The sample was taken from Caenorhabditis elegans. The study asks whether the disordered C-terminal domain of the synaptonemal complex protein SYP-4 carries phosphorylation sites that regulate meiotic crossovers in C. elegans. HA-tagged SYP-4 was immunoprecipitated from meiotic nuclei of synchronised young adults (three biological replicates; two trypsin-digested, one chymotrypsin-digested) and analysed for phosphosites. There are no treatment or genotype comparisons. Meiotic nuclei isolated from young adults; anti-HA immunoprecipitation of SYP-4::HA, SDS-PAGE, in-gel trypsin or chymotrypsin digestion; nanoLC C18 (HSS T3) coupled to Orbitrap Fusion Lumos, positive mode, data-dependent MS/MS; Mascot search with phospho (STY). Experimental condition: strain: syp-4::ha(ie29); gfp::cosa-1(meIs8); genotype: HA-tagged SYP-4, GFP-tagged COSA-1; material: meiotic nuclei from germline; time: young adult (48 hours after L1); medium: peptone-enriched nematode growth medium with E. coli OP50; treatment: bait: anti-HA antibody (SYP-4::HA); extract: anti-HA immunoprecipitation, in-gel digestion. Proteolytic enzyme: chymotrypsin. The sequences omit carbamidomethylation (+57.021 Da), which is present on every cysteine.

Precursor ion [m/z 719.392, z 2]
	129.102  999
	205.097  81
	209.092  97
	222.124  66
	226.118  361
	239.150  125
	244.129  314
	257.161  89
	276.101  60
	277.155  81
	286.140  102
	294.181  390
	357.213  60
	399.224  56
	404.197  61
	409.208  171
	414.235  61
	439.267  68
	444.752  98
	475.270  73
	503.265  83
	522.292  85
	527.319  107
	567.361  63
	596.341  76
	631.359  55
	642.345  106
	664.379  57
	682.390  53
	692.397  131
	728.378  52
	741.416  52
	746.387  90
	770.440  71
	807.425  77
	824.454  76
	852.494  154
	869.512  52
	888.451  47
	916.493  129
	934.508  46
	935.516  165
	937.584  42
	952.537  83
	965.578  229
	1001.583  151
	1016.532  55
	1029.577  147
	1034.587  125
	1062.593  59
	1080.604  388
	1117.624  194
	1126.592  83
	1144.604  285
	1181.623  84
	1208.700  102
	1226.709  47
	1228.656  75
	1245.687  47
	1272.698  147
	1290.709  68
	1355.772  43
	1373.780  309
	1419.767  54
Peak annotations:
| m/z | ion |
|---|---|
| 239.150 | b2-H2O |
| 257.161 | b2 |
| 277.155 | y2-NH3 |
| 286.140 | internal DGL |
| 294.181 | y2 |
| 357.213 | internal LDK |
| 399.224 | internal DGLL |
| 404.197 | b3 |
| 409.208 | y3 |
| 414.235 | internal KDGL |
| 439.267 | b4-CH4SO |
| 475.270 | a4 |
| 503.265 | b4 |
| 522.292 | y4 |
| 567.361 | b5-CH4SO |
| 631.359 | b5 |
| 682.390 | b6-CH4SO |
| 692.397 | y6 |
| 728.378 | b6-H2O |
| 746.387 | b6 |
| 807.425 | y7 |
| 852.494 | b8-CH4SO |
| 916.493 | b8 |
| 935.516 | y8 |
| 965.578 | b9-CH4SO |
| 1001.583 | a9 |
| 1029.577 | b9 |
| 1034.587 | y9 |
| 1080.604 | b10-CH4SO |
| 1117.624 | y10-CH4SO |
| 1126.592 | b10-H2O |
| 1144.604 | b10 |
| 1181.623 | y10 |
| 1208.700 | b11-CH4SO |
| 1245.687 | y11-CH4SO |
| 1272.698 | b11 |
Call: KQM[+15.9949]VKDGLLDKF
How sure: 99%
Elemental formula: C64H108N16O19S
Monoisotopic mass: 1436.7697 Da
Bonds covered: 9 of 11
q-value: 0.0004
Source protein: Putative H/ACA ribonucleoprotein complex subunit 4 (dkc-1, O17919)
Measured neutral mass: 1436.769 Da
Order taken from the database: K1-Q2, G7-L8